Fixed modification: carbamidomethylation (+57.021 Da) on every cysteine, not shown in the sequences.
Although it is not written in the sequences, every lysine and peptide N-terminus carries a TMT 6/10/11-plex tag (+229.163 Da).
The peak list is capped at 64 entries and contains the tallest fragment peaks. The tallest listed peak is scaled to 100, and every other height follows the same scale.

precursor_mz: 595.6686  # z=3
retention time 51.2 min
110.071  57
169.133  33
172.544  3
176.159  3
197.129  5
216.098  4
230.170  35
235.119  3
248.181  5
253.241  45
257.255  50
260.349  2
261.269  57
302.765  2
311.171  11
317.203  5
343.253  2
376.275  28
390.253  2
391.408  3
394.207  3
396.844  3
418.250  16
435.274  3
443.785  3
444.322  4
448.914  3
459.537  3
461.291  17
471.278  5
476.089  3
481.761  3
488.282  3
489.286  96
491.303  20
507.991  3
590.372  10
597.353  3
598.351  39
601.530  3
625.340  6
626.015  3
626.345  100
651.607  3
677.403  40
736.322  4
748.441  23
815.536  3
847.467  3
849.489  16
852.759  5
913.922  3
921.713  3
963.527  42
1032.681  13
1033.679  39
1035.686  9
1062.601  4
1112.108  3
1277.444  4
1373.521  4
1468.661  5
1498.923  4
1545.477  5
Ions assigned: 110.071 is H immonium; 169.133 is int PV-CO; 197.129 is int PV; 216.098 is int NT; 230.170 is intact tag; 235.119 is int HP; 311.171 is int PVN; 317.203 is b1; 376.275 is y1; 390.253 is a2; 418.250 is b2; 461.291 is a3; 471.278 is b3-H2O; 489.286 is b3; 491.303 is y2; 590.372 is y3; 598.351 is a4; 626.345 is b4; 677.403 is y4; 748.441 is y5; 849.489 is y6; 963.527 is y7; 1062.601 is y8
Leading candidate: STAHPVNTASVDK [almost certain, 99%]
Mods: only the fixed ones
Elemental formula: C71[13C]8H131N19[15N]2O25
Error: +0.3 ppm
Cleavages seen: 12 of 12
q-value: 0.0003
Order not fixed by the main ion series: none

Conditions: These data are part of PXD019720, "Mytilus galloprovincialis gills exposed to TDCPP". The analysed material came from Mytilus galloprovincialis. Mediterranean mussels were exposed for 7 and 28 days to seawater (control), an acetone solvent control, or 10 µg/L of the flame retardant TDCPP, and their gill proteomes were compared. Gill protein pools from the six treatments were labelled with TMT 6-plex, with one pool per treatment in each of three multiplexed experiments. Each experiment was split into eight high-pH reversed-phase fractions. The sample: run type: fraction series; material: gills; mixed conditions: control, solvent control (acetone) and TDCPP 10 µg/L at 7 and 28 days; extract: high pH reversed-phase peptide fraction; fraction: fraction 6. Enzymatic digestion was performed using trypsin. Spectra were acquired on LTQ Orbitrap Elite.